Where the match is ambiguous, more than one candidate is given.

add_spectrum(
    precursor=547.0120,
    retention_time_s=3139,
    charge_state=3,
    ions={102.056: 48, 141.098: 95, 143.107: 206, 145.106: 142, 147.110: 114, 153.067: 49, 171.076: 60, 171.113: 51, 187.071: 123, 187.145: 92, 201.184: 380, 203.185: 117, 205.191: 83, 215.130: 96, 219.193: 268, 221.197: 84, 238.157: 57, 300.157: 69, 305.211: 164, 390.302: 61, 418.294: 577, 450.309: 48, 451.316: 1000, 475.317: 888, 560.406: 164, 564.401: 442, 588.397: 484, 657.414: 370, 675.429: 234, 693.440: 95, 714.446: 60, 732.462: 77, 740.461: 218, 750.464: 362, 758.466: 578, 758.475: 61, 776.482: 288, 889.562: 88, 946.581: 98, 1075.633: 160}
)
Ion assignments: [(451.32, "y1"), (564.40, "y2"), (693.44, "y3"), (750.46, "y4"), (418.29, "b1"), (475.32, "b2"), (588.40, "b3"), (675.43, "b4"), (776.48, "b5"), (889.56, "b6"), (946.58, "b7"), (1075.63, "b8"), (732.46, "y4-H2O"), (657.41, "b4-H2O"), (758.48, "b5-H2O"), (390.30, "a1"), (560.41, "a3"), (171.11, "int GL"), (187.07, "int GE"), (305.21, "cleaved tag")]
Shortlist:
1) (+304.21)-LGLSTLGELK(+304.21) | very high, 99%
Chemical formula: C60[13C]14H131N17[15N]2O21
Theoretical neutral mass: 1638.0177 Da
Mass error: -2.2 ppm
Intensity explained: 67%
Source protein: Tumor protein D54 (TPD52L2, O43399)
Residues: 81-90
Species: Homo sapiens
Measured neutral mass: 1638.014 Da

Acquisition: Origin (species): Homo sapiens. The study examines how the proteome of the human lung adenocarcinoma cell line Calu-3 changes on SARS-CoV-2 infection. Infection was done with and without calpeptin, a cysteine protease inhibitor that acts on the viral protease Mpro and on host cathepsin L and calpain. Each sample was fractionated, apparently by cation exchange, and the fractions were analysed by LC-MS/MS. The sample: strain: Calu-3; material: cells. Digestion was done with trypsin. Mass spectrometer used: TripleTOF 5600.